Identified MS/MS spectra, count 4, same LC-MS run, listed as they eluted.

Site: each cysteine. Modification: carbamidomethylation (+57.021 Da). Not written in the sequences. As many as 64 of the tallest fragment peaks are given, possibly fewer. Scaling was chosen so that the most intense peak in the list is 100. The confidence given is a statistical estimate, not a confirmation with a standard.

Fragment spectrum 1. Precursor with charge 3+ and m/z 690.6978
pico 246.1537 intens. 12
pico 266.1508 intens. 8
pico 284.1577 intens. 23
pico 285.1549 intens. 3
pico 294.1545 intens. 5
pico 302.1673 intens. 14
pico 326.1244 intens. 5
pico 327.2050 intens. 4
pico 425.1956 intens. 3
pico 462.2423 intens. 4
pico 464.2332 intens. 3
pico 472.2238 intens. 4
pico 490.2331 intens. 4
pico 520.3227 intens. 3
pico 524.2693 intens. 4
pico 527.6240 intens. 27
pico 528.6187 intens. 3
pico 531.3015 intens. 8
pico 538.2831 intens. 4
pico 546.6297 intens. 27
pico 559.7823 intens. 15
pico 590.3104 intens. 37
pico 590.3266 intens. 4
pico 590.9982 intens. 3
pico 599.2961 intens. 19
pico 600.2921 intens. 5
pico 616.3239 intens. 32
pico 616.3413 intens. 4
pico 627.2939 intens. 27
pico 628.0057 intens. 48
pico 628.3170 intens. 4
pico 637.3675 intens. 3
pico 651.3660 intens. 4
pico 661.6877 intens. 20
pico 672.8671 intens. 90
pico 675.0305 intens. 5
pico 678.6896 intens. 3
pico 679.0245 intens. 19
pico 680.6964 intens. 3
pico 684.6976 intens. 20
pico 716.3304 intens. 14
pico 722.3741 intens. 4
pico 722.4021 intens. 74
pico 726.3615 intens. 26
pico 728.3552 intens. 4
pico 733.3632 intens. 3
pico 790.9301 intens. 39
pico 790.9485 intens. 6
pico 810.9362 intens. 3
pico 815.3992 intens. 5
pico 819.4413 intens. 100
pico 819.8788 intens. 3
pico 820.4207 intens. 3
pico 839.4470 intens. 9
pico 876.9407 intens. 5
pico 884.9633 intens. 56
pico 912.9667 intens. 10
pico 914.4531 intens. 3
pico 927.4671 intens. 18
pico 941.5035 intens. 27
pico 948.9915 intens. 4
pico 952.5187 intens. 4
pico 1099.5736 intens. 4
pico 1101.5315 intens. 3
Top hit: STLMGHVLIASGAVSDREAR, probability 99%
PTMs: none
Precursor mass error: +1.4 ppm
From protein: Elongation factor 1-alpha (tuf, A0ABY6HQ50)
Position in protein: 21-40
Peak annotations:
pico 246.1537 intens. 12 (y(2))
pico 266.1508 intens. 8 (y(4)^2+)
pico 284.1577 intens. 23 (b(3)-H2O)
pico 285.1549 intens. 3 (?)
pico 294.1545 intens. 5 (GHV internal)
pico 302.1673 intens. 14 (?)
pico 326.1244 intens. 5 (?)
pico 327.2050 intens. 4 (?)
pico 425.1956 intens. 3 (MGHV internal)
pico 462.2423 intens. 4 (a(5))
pico 464.2332 intens. 3 (?)
pico 472.2238 intens. 4 (b(5)-H2O)
pico 490.2331 intens. 4 (b(5))
pico 520.3227 intens. 3 (?)
pico 524.2693 intens. 4 (y(10)^2+)
pico 527.6240 intens. 27 (?)
pico 528.6187 intens. 3 (?)
pico 531.3015 intens. 8 (y(4))
pico 538.2831 intens. 4 (?)
pico 546.6297 intens. 27 (?)
pico 559.7823 intens. 15 (y(11)^2+)
pico 590.3104 intens. 37 (y(17)^3+)
pico 590.3266 intens. 4 (?)
pico 590.9982 intens. 3 (?)
pico 599.2961 intens. 19 (a(6))
pico 600.2921 intens. 5 (?)
pico 616.3239 intens. 32 (y(12)^2+)
pico 616.3413 intens. 4 (?)
pico 627.2939 intens. 27 (b(6))
pico 628.0057 intens. 48 (y(18)^3+)
pico 628.3170 intens. 4 (y(5)-H2O)
pico 637.3675 intens. 3 (?)
pico 651.3660 intens. 4 (?)
pico 661.6877 intens. 20 (y(19)^3+)
pico 672.8671 intens. 90 (y(13)^2+)
pico 675.0305 intens. 5 (?)
pico 678.6896 intens. 3 (?)
pico 679.0245 intens. 19 (?)
pico 680.6964 intens. 3 (?)
pico 684.6976 intens. 20 (parent-H2O^3+)
pico 716.3304 intens. 14 (y(6)-NH3)
pico 722.3741 intens. 4 (?)
pico 722.4021 intens. 74 (y(14)^2+)
pico 726.3615 intens. 26 (b(7))
pico 728.3552 intens. 4 (?)
pico 733.3632 intens. 3 (y(6))
pico 790.9301 intens. 39 (y(15)^2+)
pico 790.9485 intens. 6 (?)
pico 810.9362 intens. 3 (y(16)-NH3^2+)
pico 815.3992 intens. 5 (y(7)-NH3)
pico 819.4413 intens. 100 (y(16)^2+)
pico 819.8788 intens. 3 (?)
pico 820.4207 intens. 3 (?)
pico 839.4470 intens. 9 (b(8))
pico 876.9407 intens. 5 (?)
pico 884.9633 intens. 56 (y(17)^2+)
pico 912.9667 intens. 10 (b(18)^2+)
pico 914.4531 intens. 3 (?)
pico 927.4671 intens. 18 (?)
pico 941.5035 intens. 27 (y(18)^2+)
pico 948.9915 intens. 4 (?)
pico 952.5187 intens. 4 (?)
pico 1099.5736 intens. 4 (?)
pico 1101.5315 intens. 3 (y(11)-NH3)

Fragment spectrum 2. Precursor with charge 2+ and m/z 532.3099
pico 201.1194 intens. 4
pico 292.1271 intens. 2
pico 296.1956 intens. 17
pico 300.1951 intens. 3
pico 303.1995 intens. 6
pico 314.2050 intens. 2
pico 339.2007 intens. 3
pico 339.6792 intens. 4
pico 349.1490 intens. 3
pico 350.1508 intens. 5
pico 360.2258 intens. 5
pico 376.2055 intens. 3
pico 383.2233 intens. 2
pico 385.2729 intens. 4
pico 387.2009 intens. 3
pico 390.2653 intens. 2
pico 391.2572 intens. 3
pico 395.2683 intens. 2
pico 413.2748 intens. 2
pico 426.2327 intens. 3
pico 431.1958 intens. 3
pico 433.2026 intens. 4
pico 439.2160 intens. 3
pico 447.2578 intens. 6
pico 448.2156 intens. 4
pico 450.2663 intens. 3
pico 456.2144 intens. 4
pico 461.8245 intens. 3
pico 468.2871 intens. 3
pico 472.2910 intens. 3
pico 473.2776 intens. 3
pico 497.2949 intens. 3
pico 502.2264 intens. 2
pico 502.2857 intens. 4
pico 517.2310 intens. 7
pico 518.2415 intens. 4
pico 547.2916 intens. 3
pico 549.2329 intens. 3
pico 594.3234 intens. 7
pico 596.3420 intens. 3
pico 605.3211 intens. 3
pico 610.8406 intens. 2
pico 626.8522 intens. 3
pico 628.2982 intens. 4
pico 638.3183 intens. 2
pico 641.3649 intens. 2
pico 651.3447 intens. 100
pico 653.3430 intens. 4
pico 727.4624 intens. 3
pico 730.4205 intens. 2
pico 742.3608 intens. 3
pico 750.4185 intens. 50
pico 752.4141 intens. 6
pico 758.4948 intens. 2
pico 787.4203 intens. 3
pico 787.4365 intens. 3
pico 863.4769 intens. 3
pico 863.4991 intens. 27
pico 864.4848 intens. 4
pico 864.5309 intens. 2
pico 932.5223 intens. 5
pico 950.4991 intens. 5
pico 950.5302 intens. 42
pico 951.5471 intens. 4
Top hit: ISLVGFSGVGK, probability 99%
PTMs: none
Precursor mass error: -2.0 ppm
From protein: GTP-binding protein (NEF87_000729, A0ABY6HPQ2)
Position in protein: 128-138
Peak annotations:
pico 201.1194 intens. 4 (b(2))
pico 292.1271 intens. 2 (GFS internal)
pico 296.1956 intens. 17 (b(3)-H2O)
pico 300.1951 intens. 3 (?)
pico 303.1995 intens. 6 (y(3))
pico 314.2050 intens. 2 (b(3))
pico 339.2007 intens. 3 (?)
pico 339.6792 intens. 4 (?)
pico 349.1490 intens. 3 (GFSG internal)
pico 350.1508 intens. 5 (?)
pico 360.2258 intens. 5 (y(4))
pico 376.2055 intens. 3 (?)
pico 383.2233 intens. 2 (?)
pico 385.2729 intens. 4 (?)
pico 387.2009 intens. 3 (?)
pico 390.2653 intens. 2 (?)
pico 391.2572 intens. 3 (?)
pico 395.2683 intens. 2 (b(4)-H2O)
pico 413.2748 intens. 2 (b(4))
pico 426.2327 intens. 3 (?)
pico 431.1958 intens. 3 (?)
pico 433.2026 intens. 4 (?)
pico 439.2160 intens. 3 (?)
pico 447.2578 intens. 6 (y(5))
pico 448.2156 intens. 4 (?)
pico 450.2663 intens. 3 (?)
pico 456.2144 intens. 4 (?)
pico 461.8245 intens. 3 (?)
pico 468.2871 intens. 3 (?)
pico 472.2910 intens. 3 (?)
pico 473.2776 intens. 3 (?)
pico 497.2949 intens. 3 (?)
pico 502.2264 intens. 2 (?)
pico 502.2857 intens. 4 (?)
pico 517.2310 intens. 7 (?)
pico 518.2415 intens. 4 (?)
pico 547.2916 intens. 3 (?)
pico 549.2329 intens. 3 (?)
pico 594.3234 intens. 7 (y(6))
pico 596.3420 intens. 3 (?)
pico 605.3211 intens. 3 (?)
pico 610.8406 intens. 2 (?)
pico 626.8522 intens. 3 (?)
pico 628.2982 intens. 4 (?)
pico 638.3183 intens. 2 (?)
pico 641.3649 intens. 2 (?)
pico 651.3447 intens. 100 (y(7))
pico 653.3430 intens. 4 (?)
pico 727.4624 intens. 3 (?)
pico 730.4205 intens. 2 (?)
pico 742.3608 intens. 3 (?)
pico 750.4185 intens. 50 (y(8))
pico 752.4141 intens. 6 (?)
pico 758.4948 intens. 2 (?)
pico 787.4203 intens. 3 (?)
pico 787.4365 intens. 3 (?)
pico 863.4769 intens. 3 (?)
pico 863.4991 intens. 27 (y(9))
pico 864.4848 intens. 4 (?)
pico 864.5309 intens. 2 (?)
pico 932.5223 intens. 5 (y(10)-H2O)
pico 950.4991 intens. 5 (?)
pico 950.5302 intens. 42 (y(10))
pico 951.5471 intens. 4 (?)

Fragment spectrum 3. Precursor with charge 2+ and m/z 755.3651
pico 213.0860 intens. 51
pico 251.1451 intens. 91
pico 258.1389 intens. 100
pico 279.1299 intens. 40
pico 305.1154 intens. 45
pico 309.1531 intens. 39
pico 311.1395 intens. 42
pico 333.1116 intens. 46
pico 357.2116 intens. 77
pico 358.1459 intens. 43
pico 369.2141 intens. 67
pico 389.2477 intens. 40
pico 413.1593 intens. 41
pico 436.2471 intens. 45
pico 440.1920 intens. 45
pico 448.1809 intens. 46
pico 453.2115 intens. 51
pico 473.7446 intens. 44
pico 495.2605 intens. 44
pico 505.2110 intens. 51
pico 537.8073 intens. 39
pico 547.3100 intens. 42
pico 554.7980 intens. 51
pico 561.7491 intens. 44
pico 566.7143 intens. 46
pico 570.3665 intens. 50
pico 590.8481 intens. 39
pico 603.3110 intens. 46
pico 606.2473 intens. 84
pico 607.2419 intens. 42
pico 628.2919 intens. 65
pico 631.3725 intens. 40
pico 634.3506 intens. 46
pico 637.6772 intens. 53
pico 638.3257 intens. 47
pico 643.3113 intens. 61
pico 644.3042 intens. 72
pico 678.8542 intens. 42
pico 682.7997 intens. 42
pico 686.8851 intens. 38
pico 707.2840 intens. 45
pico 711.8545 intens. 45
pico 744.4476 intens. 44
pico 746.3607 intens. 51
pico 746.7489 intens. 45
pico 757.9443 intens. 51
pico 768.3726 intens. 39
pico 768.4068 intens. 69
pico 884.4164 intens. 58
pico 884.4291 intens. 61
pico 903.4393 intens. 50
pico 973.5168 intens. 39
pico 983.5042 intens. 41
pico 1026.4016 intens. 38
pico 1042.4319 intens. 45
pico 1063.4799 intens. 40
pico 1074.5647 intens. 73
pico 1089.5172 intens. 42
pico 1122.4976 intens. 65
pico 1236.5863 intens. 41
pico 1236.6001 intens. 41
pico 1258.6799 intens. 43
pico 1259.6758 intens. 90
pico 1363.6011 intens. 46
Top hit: (pyro)-QIHDECLELLEK, probability 90%
PTMs: cyclisation to pyroglutamate on the N-terminus
Precursor mass error: -1.6 ppm
From protein: Tetratricopeptide repeat protein (NEF87_004034, A0ABY6HYW2)
Position in protein: 1789-1800
Peak annotations:
pico 213.0860 intens. 51 (?)
pico 251.1451 intens. 91 (?)
pico 258.1389 intens. 100 (?)
pico 279.1299 intens. 40 (?)
pico 305.1154 intens. 45 (?)
pico 309.1531 intens. 39 (?)
pico 311.1395 intens. 42 (?)
pico 333.1116 intens. 46 (?)
pico 357.2116 intens. 77 (?)
pico 358.1459 intens. 43 (?)
pico 369.2141 intens. 67 (?)
pico 389.2477 intens. 40 (?)
pico 413.1593 intens. 41 (?)
pico 436.2471 intens. 45 (?)
pico 440.1920 intens. 45 (b(7)^2+)
pico 448.1809 intens. 46 (?)
pico 453.2115 intens. 51 (?)
pico 473.7446 intens. 44 (?)
pico 495.2605 intens. 44 (?)
pico 505.2110 intens. 51 (?)
pico 537.8073 intens. 39 (?)
pico 547.3100 intens. 42 (?)
pico 554.7980 intens. 51 (?)
pico 561.7491 intens. 44 (?)
pico 566.7143 intens. 46 (?)
pico 570.3665 intens. 50 (?)
pico 590.8481 intens. 39 (?)
pico 603.3110 intens. 46 (?)
pico 606.2473 intens. 84 (b(5))
pico 607.2419 intens. 42 (?)
pico 628.2919 intens. 65 (?)
pico 631.3725 intens. 40 (y(5))
pico 634.3506 intens. 46 (?)
pico 637.6772 intens. 53 (?)
pico 638.3257 intens. 47 (?)
pico 643.3113 intens. 61 (y(10)^2+)
pico 644.3042 intens. 72 (?)
pico 678.8542 intens. 42 (?)
pico 682.7997 intens. 42 (?)
pico 686.8851 intens. 38 (?)
pico 707.2840 intens. 45 (?)
pico 711.8545 intens. 45 (?)
pico 744.4476 intens. 44 (y(6))
pico 746.3607 intens. 51 (parent-H2O^2+)
pico 746.7489 intens. 45 (?)
pico 757.9443 intens. 51 (?)
pico 768.3726 intens. 39 (?)
pico 768.4068 intens. 69 (?)
pico 884.4164 intens. 58 (?)
pico 884.4291 intens. 61 (?)
pico 903.4393 intens. 50 (?)
pico 973.5168 intens. 39 (?)
pico 983.5042 intens. 41 (?)
pico 1026.4016 intens. 38 (?)
pico 1042.4319 intens. 45 (?)
pico 1063.4799 intens. 40 (?)
pico 1074.5647 intens. 73 (?)
pico 1089.5172 intens. 42 (?)
pico 1122.4976 intens. 65 (?)
pico 1236.5863 intens. 41 (?)
pico 1236.6001 intens. 41 (?)
pico 1258.6799 intens. 43 (?)
pico 1259.6758 intens. 90 (?)
pico 1363.6011 intens. 46 (b(11))

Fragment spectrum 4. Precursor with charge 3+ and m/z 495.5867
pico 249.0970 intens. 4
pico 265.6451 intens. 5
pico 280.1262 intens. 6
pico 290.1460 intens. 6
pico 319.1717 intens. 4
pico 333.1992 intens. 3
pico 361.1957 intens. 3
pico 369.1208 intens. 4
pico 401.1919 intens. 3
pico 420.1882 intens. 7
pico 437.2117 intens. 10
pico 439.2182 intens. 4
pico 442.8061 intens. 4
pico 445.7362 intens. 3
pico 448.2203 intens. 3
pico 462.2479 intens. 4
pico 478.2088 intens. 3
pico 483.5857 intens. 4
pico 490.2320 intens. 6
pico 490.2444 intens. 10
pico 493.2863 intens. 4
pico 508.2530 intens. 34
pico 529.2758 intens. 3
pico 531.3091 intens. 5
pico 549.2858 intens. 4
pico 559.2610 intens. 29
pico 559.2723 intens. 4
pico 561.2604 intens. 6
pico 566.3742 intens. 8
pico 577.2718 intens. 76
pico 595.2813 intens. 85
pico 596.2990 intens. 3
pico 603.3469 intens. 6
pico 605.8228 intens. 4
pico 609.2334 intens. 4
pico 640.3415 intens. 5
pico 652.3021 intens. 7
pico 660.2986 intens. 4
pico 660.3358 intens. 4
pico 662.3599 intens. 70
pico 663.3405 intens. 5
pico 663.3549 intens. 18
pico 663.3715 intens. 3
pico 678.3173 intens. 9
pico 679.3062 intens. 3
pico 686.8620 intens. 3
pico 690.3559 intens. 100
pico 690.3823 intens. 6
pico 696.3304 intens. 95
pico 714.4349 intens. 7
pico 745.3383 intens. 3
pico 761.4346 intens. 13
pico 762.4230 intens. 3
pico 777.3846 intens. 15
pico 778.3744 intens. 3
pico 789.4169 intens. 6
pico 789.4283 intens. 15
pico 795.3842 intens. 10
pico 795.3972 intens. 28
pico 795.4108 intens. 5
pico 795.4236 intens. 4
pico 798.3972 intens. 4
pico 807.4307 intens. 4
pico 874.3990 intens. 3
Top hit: RGFESIVTSAFDR, probability 99%
PTMs: none
Precursor mass error: -2.5 ppm
From protein: NAD(P)H-quinone oxidoreductase subunit I, chloroplastic (NEF87_001209, A0ABY6HR14)
Position in protein: 172-184
Peak annotations:
pico 249.0970 intens. 4 (?)
pico 265.6451 intens. 5 (?)
pico 280.1262 intens. 6 (?)
pico 290.1460 intens. 6 (y(2))
pico 319.1717 intens. 4 (?)
pico 333.1992 intens. 3 (a(3))
pico 361.1957 intens. 3 (b(3))
pico 369.1208 intens. 4 (?)
pico 401.1919 intens. 3 (?)
pico 420.1882 intens. 7 (y(3)-NH3)
pico 437.2117 intens. 10 (y(3))
pico 439.2182 intens. 4 (?)
pico 442.8061 intens. 4 (?)
pico 445.7362 intens. 3 (b(8)^2+)
pico 448.2203 intens. 3 (?)
pico 462.2479 intens. 4 (a(4))
pico 478.2088 intens. 3 (?)
pico 483.5857 intens. 4 (?)
pico 490.2320 intens. 6 (?)
pico 490.2444 intens. 10 (b(4))
pico 493.2863 intens. 4 (?)
pico 508.2530 intens. 34 (y(4))
pico 529.2758 intens. 3 (?)
pico 531.3091 intens. 5 (?)
pico 549.2858 intens. 4 (?)
pico 559.2610 intens. 29 (b(5)-H2O)
pico 559.2723 intens. 4 (?)
pico 561.2604 intens. 6 (?)
pico 566.3742 intens. 8 (?)
pico 577.2718 intens. 76 (b(5))
pico 595.2813 intens. 85 (y(5))
pico 596.2990 intens. 3 (?)
pico 603.3469 intens. 6 (?)
pico 605.8228 intens. 4 (?)
pico 609.2334 intens. 4 (?)
pico 640.3415 intens. 5 (?)
pico 652.3021 intens. 7 (?)
pico 660.2986 intens. 4 (?)
pico 660.3358 intens. 4 (?)
pico 662.3599 intens. 70 (a(6))
pico 663.3405 intens. 5 (?)
pico 663.3549 intens. 18 (?)
pico 663.3715 intens. 3 (?)
pico 678.3173 intens. 9 (y(6)-H2O)
pico 679.3062 intens. 3 (y(6)-NH3)
pico 686.8620 intens. 3 (?)
pico 690.3559 intens. 100 (b(6))
pico 690.3823 intens. 6 (?)
pico 696.3304 intens. 95 (y(6))
pico 714.4349 intens. 7 (?)
pico 745.3383 intens. 3 (?)
pico 761.4346 intens. 13 (a(7))
pico 762.4230 intens. 3 (?)
pico 777.3846 intens. 15 (y(7)-H2O)
pico 778.3744 intens. 3 (y(7)-NH3)
pico 789.4169 intens. 6 (?)
pico 789.4283 intens. 15 (b(7))
pico 795.3842 intens. 10 (?)
pico 795.3972 intens. 28 (y(7))
pico 795.4108 intens. 5 (?)
pico 795.4236 intens. 4 (?)
pico 798.3972 intens. 4 (?)
pico 807.4307 intens. 4 (?)
pico 874.3990 intens. 3 (?)

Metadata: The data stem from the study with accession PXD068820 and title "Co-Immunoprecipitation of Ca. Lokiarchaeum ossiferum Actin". This sample is of Candidatus Lokiarchaeum ossiferum origin. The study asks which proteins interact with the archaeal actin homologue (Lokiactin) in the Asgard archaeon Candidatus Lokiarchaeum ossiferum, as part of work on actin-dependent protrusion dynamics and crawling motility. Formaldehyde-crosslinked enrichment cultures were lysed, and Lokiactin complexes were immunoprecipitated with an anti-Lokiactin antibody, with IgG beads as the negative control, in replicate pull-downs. Experimental condition: material: formaldehyde-crosslinked cell lysate; treatment: anti-Lokiactin antibody pull-down; extract: immunoprecipitation, on-bead digest. Protease: trypsin. Spectra were acquired on timsTOF HT.